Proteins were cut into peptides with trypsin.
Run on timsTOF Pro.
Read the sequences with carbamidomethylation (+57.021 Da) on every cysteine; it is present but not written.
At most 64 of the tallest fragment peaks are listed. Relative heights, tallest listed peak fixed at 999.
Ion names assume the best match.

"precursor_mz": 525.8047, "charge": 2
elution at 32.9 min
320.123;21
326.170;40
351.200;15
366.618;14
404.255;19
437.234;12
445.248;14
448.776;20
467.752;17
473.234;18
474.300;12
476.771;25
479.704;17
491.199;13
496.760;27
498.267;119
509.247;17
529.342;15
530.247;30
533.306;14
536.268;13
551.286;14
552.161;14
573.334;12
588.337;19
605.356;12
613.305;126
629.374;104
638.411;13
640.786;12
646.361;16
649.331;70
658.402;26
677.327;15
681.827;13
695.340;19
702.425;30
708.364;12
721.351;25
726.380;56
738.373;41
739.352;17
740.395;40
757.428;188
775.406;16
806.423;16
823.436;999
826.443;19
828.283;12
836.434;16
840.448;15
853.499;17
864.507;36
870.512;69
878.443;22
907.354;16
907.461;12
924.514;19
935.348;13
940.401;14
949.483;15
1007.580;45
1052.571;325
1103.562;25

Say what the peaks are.
  351.200 y3 +GFK
  498.267 y4 +F
  613.305 y5 +D
  726.380 y6 +I
  823.436 y7 +P
  757.428 b7
  708.364 y6-H2O
  806.423 y7-NH3
  467.752 y8-NH3^2
  740.395 b7-NH3
  320.123 int(DFG)
  326.170 int(PID)
  677.327 int(PIDFGF)

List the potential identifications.
1. VKPIDFGFK (99%)

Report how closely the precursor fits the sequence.
m/z calculated: 525.8028. Resulting error: +3.7 ppm.

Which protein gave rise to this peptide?
DNA 3'-5' helicase (SAMN05444388_11650, A0A1M5V8W7), residues 702 to 710.